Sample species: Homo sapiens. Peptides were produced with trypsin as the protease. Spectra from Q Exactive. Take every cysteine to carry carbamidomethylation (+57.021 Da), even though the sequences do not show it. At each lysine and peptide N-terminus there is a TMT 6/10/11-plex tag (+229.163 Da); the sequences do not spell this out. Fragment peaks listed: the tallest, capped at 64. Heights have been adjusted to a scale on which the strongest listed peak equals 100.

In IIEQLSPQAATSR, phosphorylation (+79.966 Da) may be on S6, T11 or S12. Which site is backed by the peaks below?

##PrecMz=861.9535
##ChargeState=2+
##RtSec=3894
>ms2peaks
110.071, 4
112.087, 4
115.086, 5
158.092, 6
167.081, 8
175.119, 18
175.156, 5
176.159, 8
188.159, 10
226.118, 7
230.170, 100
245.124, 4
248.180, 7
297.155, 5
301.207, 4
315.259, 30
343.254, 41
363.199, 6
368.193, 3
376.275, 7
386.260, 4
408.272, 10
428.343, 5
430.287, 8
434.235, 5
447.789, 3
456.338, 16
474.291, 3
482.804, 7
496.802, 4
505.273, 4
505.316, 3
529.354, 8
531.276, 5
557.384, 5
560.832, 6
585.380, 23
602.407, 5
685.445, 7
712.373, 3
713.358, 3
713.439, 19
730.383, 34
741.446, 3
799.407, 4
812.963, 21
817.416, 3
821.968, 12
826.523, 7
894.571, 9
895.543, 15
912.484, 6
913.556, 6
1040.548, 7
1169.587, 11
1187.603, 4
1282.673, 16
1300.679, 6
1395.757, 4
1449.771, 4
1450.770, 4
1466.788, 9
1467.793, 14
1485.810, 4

Ion(s) y(3) at 363.199, y(4) at 434.235 and y(7) at 730.383: match for S6, no match for T11. Checked against y(3) at 363.199, y(4) at 434.235 and y(7) at 730.383: S6 fits, no fit for S12. Answer: S6 (IIEQLS(ph)PQAATSR).

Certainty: high
Peak annotations:
  112.087 R-NH3 immonium
  158.092 y(1)-NH3
  175.119 y(1)
  226.118 int PQ
  230.170 intact tag
  245.124 y(2)-NH3
  297.155 int PQA
  315.259 a(1)
  343.254 b(1)
  363.199 y(3)
  368.193 int PQAA
  428.343 a(2)
  434.235 y(4)
  456.338 b(2)
  505.273 y(5)
  557.384 a(3)
  585.380 b(3)
  685.445 a(4)
  712.373 y(7)-H2O
  713.358 y(7)-NH3
  713.439 b(4)
  730.383 y(7)
  799.407 y(8)-H3PO4
  812.963 precursor-H3PO4(2+)
  826.523 b(5)
  895.543 b(6)-H3PO4
  912.484 y(9)-H3PO4
  1040.548 y(10)-H3PO4
  1169.587 y(11)-H3PO4
  1282.673 y(12)-H3PO4